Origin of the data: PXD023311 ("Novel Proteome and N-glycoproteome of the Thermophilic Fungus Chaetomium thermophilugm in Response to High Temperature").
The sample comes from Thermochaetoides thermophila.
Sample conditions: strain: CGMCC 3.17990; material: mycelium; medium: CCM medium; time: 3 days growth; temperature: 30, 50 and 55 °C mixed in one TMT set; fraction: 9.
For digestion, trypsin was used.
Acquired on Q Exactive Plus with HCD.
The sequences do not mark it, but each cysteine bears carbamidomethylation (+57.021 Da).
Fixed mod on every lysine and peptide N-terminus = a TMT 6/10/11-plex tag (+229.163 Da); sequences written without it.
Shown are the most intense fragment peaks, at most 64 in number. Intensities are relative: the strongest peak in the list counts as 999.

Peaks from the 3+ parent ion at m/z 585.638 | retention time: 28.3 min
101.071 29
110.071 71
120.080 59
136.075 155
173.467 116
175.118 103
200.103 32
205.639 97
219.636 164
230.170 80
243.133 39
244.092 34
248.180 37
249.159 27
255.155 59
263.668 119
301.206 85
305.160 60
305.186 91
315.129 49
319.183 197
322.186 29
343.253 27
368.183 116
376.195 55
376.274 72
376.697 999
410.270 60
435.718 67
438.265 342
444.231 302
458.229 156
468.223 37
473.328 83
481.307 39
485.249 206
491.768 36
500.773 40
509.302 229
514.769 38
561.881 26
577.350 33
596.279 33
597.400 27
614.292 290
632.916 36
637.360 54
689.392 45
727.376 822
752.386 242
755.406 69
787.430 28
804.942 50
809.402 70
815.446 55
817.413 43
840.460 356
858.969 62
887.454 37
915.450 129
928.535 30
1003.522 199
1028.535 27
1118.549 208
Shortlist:
#1 AHAQDYILEYFR - very strong
Mods: only the fixed ones
Elemental formula: C79[13C]4H120N19[15N]O22
Calculated mass: 1753.8991 Da
Share of listed intensity explained: 77%
Protein match: Uncharacterized protein (CTHT_0030050, G0S3N7)
Residues the ladder does not order: none
Fragment annotation:
101.071 29 imm Q
110.071 71 imm H
120.080 59 imm F
136.075 155 imm Y
173.467 116 none
175.118 103 y1
200.103 32 int. AQ
205.639 97 none
219.636 164 b2++
230.170 80 intact tag
243.133 39 int. LE
244.092 34 int. QD
248.180 37 none
249.159 27 none
255.155 59 b3++
263.668 119 none
301.206 85 b1
305.160 60 y2-NH3
305.186 91 none
315.129 49 int. AQD
319.183 197 b4++
322.186 29 y2
343.253 27 none
368.183 116 b5-NH3++
376.195 55 none
376.274 72 none
376.697 999 b5++
410.270 60 a2
435.718 67 none
438.265 342 b2
444.231 302 none
458.229 156 b6++
468.223 37 y3-NH3
473.328 83 none
481.307 39 a3
485.249 206 y3
491.768 36 none
500.773 40 none
509.302 229 b3
514.769 38 b7++
561.881 26 none
577.350 33 none
596.279 33 y4-H2O
597.400 27 none
614.292 290 y4
632.916 36 none
637.360 54 b4
689.392 45 none
727.376 822 y5
752.386 242 b5
755.406 69 none
787.430 28 none
804.942 50 none
809.402 70 none
815.446 55 none
817.413 43 none
840.460 356 y6
858.969 62 none
887.454 37 a6
915.450 129 b6
928.535 30 none
1003.522 199 y7
1028.535 27 b7
1118.549 208 y8